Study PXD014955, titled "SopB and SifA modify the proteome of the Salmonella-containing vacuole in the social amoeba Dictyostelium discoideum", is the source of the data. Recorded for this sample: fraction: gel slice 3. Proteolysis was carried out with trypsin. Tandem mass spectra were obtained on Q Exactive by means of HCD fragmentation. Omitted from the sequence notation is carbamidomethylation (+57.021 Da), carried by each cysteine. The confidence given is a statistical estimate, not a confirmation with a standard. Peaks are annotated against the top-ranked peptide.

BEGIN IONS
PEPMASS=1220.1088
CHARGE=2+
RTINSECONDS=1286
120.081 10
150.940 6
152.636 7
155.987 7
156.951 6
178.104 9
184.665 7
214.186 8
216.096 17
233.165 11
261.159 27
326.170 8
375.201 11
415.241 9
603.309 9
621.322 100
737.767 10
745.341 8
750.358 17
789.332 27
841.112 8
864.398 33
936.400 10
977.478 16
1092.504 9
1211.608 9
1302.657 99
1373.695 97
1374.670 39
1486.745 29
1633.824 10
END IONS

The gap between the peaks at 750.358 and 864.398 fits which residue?
The distance between the peaks is 114.040, which fits the residue mass of asparagine (N), 114.043.

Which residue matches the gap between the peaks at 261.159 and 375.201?
The step is 114.042; asparagine (N) has residue mass 114.043 and matches it.

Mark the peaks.
621.322 (y5); 750.358 (y6); 864.398 (y7); 977.478 (y8); 1092.504 (y9); 603.309 (y10++); 1302.657 (y11); 1373.695 (y12); 1633.824 (y14); 261.159 (b2); 375.201 (b3); 789.332 (b7-NH3); 936.400 (b8-NH3); 233.165 (a2); 1211.608 (p-NH3++); 216.096 (int. NT); 326.170 (int. PLD); 120.081 (imm F)

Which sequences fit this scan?
1) FLNTNDTFIAPLDINEPTFEK [near certain]

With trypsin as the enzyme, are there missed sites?
Count: 0.

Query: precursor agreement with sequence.
The m/z calculates to 1220.1076, so the error is +1.0 ppm.

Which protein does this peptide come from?
S5 DRBM domain-containing protein (DDB_G0293090, Q54CA5, Dictyostelium discoideum), residues 853 to 873.